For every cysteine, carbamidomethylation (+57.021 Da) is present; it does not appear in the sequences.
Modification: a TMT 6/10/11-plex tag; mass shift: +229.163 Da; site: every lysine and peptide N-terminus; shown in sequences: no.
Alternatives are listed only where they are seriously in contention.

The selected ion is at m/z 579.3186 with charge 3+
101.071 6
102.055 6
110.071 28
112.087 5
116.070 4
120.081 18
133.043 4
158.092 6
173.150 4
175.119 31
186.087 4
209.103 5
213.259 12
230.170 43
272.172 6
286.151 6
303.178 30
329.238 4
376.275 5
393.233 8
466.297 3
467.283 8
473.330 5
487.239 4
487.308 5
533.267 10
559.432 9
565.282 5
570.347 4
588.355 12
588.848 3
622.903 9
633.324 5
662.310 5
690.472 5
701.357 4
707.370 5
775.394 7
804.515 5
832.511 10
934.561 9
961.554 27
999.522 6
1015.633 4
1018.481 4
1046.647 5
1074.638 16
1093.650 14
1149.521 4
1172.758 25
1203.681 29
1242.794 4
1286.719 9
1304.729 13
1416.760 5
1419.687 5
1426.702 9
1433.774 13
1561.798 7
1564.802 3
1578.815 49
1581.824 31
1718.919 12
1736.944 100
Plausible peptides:
#1 KMNELETEQR, probability 99%
Formula: C67[13C]8H128N18[15N]2O24S
Theoretical neutral mass: 1734.9340 Da
Mass error: -0.0 ppm
Matched intensity: 40%
Backbone bonds with an ion: 9 of 9
Protein match: Protein Hook homolog 1 (HOOK1, Q9UJC3)
Residues: 502-511
Neutral mass: 1734.934 Da
Order taken from the database: none
Fragment matches:
- y1, 175.119
- y2, 303.178
- y4, 533.267
- y5, 662.310
- y6, 775.394
- y8, 1018.481
- y9, 1149.521
- b3, 832.511
- b4, 961.554
- b5, 1074.638
- b6, 1203.681
- b7, 1304.729
- b8, 1433.774
- y1-NH3, 158.092
- y2-NH3, 286.151
- b7-H2O, 1286.719
- a1, 559.432
- a2, 690.472
- a3, 804.515
- a5, 1046.647
- imm(Q), 101.071
- imm(E), 102.055
- imm(R-NH3), 112.087
- cleaved tag, 230.170

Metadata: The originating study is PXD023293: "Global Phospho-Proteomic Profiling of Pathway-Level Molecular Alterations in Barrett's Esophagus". Species sampled: Homo sapiens. Conditions of this sample: material: esophageal biopsy; multiplexed: Barrett's esophagus, paired adjacent normal and non-Barrett's control biopsies. The enzyme used for digestion was trypsin. The mass spectrometer was Q Exactive HF-X. Processing: isotope clusters collapsed and converted to charge 1; other peaks left as measured.